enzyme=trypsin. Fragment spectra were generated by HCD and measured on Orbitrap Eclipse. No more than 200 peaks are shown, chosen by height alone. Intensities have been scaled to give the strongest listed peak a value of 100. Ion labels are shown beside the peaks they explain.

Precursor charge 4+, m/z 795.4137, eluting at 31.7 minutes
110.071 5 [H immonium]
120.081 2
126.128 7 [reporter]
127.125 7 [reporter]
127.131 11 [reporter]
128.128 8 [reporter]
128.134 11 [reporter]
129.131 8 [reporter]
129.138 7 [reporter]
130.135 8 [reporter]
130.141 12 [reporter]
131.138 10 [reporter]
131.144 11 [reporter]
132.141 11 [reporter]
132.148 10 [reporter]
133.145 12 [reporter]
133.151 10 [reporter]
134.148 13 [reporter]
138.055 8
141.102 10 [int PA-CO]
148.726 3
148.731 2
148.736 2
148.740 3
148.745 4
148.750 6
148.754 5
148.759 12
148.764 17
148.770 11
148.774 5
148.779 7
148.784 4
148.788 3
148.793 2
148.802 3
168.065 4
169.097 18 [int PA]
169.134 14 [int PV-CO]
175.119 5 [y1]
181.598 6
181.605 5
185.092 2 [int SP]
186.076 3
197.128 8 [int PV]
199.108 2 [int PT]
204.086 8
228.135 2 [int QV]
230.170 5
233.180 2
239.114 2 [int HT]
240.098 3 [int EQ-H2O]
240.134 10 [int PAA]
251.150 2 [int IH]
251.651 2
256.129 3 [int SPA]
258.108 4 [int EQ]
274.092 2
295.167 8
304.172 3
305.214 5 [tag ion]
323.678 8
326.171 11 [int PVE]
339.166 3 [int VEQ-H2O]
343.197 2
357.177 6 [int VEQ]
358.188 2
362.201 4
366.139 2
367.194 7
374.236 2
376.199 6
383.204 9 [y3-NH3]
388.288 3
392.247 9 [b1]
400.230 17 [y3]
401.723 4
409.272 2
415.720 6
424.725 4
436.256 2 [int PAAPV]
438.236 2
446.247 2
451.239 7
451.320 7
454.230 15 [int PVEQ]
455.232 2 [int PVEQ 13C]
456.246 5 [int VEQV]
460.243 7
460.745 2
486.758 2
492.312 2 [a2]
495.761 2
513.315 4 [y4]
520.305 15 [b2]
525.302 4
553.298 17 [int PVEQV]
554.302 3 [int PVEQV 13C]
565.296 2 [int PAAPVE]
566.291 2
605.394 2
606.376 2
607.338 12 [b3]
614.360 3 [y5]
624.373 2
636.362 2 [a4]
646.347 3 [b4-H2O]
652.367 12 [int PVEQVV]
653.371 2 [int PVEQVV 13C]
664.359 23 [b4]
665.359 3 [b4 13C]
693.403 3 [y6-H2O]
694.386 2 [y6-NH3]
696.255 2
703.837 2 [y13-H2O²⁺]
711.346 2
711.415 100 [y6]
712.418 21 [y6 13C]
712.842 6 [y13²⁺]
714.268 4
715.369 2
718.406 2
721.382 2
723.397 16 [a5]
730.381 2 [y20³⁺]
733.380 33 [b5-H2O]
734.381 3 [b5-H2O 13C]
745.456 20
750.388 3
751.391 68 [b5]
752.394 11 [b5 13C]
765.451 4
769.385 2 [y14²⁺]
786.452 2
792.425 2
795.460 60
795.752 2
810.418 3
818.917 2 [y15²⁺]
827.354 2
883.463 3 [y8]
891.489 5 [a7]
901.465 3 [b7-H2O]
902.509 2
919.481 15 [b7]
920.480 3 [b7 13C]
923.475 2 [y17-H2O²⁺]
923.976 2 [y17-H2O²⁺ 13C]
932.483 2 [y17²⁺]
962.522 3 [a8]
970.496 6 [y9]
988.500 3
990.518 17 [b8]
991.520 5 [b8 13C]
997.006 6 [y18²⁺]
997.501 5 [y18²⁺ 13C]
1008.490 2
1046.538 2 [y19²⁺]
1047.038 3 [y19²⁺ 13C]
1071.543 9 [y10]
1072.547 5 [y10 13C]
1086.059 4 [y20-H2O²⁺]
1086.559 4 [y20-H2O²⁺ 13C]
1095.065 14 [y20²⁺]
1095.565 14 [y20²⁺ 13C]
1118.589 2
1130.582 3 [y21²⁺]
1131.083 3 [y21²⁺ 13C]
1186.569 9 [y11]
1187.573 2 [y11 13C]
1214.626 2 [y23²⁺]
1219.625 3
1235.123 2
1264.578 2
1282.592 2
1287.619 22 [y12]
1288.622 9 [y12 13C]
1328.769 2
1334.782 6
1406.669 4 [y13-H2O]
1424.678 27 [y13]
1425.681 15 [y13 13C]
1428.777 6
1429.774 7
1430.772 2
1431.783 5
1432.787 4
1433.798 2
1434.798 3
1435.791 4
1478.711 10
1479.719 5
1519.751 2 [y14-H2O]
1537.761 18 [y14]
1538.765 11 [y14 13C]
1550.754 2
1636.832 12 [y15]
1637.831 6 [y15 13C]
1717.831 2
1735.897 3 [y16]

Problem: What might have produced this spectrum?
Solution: [TMTpro]-SQSGSPAAPVEQVVIHTDTSGDPTLPQR 99%

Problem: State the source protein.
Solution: Mediator of DNA damage checkpoint protein 1 (Mdc1, Q5PSV9), residues 591 to 618.

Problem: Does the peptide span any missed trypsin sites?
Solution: No, none.

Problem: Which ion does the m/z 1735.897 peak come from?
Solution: m/z 1735.897 is identified as y16, representing the last 16 residues (VVIHTDTSGDPTLPQR), charge 1+.

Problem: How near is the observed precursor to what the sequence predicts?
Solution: Error +0.9 ppm vs. calculated m/z 795.4129.